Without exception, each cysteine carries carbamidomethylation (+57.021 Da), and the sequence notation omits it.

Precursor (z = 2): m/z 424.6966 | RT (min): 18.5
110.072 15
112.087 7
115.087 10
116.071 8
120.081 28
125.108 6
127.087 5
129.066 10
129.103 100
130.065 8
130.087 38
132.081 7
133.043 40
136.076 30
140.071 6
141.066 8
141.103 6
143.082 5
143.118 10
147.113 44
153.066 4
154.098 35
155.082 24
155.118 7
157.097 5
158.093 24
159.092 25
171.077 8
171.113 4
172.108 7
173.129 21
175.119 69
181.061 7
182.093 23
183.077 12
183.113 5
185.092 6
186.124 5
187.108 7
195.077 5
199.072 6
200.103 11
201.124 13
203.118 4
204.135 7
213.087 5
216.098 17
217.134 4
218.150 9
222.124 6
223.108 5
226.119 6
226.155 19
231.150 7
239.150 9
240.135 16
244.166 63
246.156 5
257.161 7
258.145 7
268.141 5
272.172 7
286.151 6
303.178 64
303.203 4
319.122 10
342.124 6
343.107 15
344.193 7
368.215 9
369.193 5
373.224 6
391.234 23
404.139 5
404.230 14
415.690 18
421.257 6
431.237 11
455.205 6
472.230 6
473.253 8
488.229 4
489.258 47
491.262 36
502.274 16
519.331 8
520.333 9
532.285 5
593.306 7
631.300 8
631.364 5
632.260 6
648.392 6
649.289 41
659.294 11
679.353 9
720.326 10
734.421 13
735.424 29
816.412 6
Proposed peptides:
1. QACWGAR [99%]
PTMs: only the fixed ones
Error: +3.2 ppm
Bonds covered: 6 of 6
Protein: Cytochrome c oxidase assembly factor 6 homolog (Coa6, Q8BGD8)
Protein positions: 10-16
Species: Mus musculus
Order taken from the database: none
Peak annotations: {"112.087": "imm R-NH3", "133.043": "imm C(cam)", "158.093": "y1-NH3", "159.092": "imm W", "172.108": "a2", "175.119": "y1", "182.093": "b2-H2O", "183.077": "b2-NH3", "200.103": "b2", "246.156": "y2", "286.151": "y3-NH3", "303.178": "y3", "342.124": "b3-H2O", "343.107": "b3-NH3", "404.139": "CWG internal", "415.690": "prec-H2O(2+)", "472.230": "y4-NH3", "489.258": "y4", "632.260": "y5-NH3", "649.289": "y5", "720.326": "y6"}

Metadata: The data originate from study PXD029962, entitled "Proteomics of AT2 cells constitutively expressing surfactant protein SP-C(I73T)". Sample origin: Mus musculus. Digestion enzyme: trypsin. The instrument in this experiment was Q Exactive HF; ions were fragmented by HCD.